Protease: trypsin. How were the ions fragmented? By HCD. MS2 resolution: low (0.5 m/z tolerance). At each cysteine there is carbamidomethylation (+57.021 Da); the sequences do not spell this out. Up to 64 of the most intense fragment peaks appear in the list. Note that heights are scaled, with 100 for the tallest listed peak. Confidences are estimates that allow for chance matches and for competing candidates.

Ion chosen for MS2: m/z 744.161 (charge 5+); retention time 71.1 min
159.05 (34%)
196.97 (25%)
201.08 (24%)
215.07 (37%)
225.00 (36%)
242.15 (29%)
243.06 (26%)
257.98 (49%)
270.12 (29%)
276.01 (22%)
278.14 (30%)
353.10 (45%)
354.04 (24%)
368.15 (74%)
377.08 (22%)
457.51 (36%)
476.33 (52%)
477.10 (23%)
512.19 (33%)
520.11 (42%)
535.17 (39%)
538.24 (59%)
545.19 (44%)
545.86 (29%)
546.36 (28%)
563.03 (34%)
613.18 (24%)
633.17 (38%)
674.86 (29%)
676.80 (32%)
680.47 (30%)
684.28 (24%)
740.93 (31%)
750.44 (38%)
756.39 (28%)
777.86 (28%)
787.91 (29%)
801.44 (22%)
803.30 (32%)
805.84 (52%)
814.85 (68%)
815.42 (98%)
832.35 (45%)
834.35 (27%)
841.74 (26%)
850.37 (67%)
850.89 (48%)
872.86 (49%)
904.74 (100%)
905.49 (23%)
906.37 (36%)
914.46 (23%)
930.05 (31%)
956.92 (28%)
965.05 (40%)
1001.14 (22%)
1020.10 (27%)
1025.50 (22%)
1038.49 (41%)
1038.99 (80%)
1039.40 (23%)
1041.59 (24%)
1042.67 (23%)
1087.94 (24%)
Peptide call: no peptide assigned